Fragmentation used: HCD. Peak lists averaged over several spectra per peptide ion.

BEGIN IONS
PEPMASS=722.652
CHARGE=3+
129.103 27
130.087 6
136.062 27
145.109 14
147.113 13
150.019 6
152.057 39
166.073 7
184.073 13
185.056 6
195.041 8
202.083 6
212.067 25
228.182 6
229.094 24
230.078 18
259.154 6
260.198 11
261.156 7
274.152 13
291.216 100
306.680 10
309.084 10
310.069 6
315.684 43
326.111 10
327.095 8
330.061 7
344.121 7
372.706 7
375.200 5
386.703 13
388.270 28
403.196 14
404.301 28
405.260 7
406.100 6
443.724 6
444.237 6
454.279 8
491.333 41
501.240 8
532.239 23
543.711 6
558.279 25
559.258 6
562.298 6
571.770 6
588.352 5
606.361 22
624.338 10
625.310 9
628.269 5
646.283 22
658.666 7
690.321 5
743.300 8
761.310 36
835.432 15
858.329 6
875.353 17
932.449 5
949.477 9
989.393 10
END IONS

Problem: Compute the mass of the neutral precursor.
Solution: A neutral mass of 2164.934 Da follows from (m/z − 1.00728) × 3.

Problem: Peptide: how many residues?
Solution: Its length is 16 residues.

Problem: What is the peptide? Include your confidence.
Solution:
  (itraq4)-EEENDNNNNNNDDSIK(itraq4) 99%

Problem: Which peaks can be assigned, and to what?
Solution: 291.216 y1, 491.333 y3, 761.310 b5, 404.301 y2, 229.094 internal NN, 532.239 b3, 646.283 b4, 606.361 y4, 230.078 internal ND, 875.353 b6, 835.432 y6, 403.196 b2, 145.109 cleaved tag, 274.152 b1, 989.393 b7, 949.477 y7, 743.300 b5-H2O, 344.121 internal NDN, 202.083 internal ND-CO, 858.329 b6-NH3, 588.352 y4-H2O, 628.269 b4-H2O, 932.449 y7-NH3, 375.200 a2

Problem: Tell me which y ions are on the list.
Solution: y1, y2, y3, y4, y6 and y7.